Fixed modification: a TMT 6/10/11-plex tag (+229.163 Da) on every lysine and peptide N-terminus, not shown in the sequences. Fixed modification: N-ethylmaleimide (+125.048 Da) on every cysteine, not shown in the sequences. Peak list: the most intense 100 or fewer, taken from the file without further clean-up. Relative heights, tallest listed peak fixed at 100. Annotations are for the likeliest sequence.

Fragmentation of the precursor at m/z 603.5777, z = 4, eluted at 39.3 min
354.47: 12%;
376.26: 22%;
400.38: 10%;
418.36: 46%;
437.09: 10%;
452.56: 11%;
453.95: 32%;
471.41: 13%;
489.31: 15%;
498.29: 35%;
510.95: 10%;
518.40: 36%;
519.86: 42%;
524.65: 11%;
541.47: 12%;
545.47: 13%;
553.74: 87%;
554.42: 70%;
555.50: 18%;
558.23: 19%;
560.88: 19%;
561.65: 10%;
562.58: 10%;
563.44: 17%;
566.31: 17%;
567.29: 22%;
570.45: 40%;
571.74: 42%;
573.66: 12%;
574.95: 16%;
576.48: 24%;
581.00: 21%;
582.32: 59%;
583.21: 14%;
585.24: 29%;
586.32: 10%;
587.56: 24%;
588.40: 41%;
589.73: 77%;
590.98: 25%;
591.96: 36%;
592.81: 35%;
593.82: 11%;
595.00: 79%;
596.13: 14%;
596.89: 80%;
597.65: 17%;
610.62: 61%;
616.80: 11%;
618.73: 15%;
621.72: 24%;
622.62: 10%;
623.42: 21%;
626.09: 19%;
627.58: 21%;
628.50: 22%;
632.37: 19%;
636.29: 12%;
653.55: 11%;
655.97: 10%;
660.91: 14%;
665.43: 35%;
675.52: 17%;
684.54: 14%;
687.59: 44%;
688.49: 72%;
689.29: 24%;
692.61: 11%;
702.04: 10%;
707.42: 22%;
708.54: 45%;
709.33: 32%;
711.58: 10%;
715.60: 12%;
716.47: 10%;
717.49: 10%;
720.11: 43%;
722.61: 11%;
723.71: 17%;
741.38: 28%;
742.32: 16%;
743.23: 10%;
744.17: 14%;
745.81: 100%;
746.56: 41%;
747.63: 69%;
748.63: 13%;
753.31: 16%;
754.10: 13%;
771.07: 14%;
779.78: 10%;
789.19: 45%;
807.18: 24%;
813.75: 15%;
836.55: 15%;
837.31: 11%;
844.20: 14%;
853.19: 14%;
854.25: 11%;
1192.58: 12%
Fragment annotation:
m/z 498.29: y(3)+
m/z 741.38: y(5)+
m/z 519.86: y(8)++
m/z 1192.58: y(10)+
m/z 596.89: y(10)++
m/z 653.55: y(11)++
m/z 753.31: y(13)++
m/z 789.19: y(14)++
m/z 853.19: y(15)++
m/z 400.38: b(2)+
m/z 570.45: b(4)+
m/z 707.42: b(5)+
m/z 354.47: b(5)++
m/z 418.36: b(6)++
m/z 453.95: b(7)++
m/z 518.40: b(8)++
m/z 553.74: b(9)++
m/z 610.62: b(10)++
m/z 687.59: b(12)++
m/z 471.41: b(3)+ or y(7)++
m/z 742.32: y(5)+ iso1
Possible sequences:
- AVAVHQAEALPGPSLDQWHR [near certain]
Modified residues: only the fixed ones | Elemental formula: C105[13C]4H168N31[15N]O30 | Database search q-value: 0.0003 | Neutral mass: 2410.282 Da | Stretches of unproven order: A1-V2, A3-V4, P11-G12, P13-L15, D16-Q17, W18-R20

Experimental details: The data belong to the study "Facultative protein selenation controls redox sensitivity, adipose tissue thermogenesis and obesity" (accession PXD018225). Material from Mus musculus was analysed. Digestion enzyme: trypsin. Data were collected with CID fragmentation on LTQ Orbitrap Velos. The fragment scans are low resolution (about ±0.5 m/z).